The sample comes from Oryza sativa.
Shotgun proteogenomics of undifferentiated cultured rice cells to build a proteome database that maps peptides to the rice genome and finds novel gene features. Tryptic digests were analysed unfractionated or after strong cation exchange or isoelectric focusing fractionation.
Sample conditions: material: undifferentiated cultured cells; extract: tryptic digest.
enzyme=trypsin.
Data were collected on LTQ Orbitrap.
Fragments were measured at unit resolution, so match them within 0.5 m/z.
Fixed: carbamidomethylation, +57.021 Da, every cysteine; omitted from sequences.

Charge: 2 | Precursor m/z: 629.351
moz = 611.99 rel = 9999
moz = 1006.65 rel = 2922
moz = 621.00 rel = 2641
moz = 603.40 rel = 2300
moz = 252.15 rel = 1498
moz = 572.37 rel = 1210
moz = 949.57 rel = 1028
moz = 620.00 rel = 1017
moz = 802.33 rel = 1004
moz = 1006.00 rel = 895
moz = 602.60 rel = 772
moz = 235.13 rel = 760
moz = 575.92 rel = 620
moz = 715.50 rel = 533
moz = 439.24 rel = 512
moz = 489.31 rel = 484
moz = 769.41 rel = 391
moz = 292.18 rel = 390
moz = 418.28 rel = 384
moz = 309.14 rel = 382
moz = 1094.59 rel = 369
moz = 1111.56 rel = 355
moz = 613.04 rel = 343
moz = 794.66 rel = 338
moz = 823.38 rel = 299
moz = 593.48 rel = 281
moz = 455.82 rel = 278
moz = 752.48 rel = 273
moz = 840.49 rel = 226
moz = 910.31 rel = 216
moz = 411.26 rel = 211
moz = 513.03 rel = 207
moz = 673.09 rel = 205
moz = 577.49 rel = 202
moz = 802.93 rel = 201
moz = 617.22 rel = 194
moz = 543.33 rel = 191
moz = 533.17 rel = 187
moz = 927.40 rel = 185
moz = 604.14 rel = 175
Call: NHGFSLIASLAK
Match confidence: 0.99
Close rivals: n/a
Modifications: none; Calculated mass: 1256.6877 Da; Matched intensity: 39%; Backbone bonds with an ion: 9 of 11; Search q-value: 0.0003; Observed mass: 1256.687 Da; Order not shown by the fragments: L10-A11
Assignments: b2-NH3 at 235.13, b2 at 252.15, b3-NH3 at 292.18, b3 at 309.14, y4 at 418.28, b4-NH3 at 439.24, y5 at 489.31, b5 at 543.33, y11^2 at 572.37, y7 at 715.50, b7-NH3 at 752.48, b7 at 769.41, y8 at 802.33, b8-NH3 at 823.38, b8 at 840.49, b9 at 927.40, y9 at 949.57, y10 at 1006.65, b11-NH3 at 1094.59, b11 at 1111.56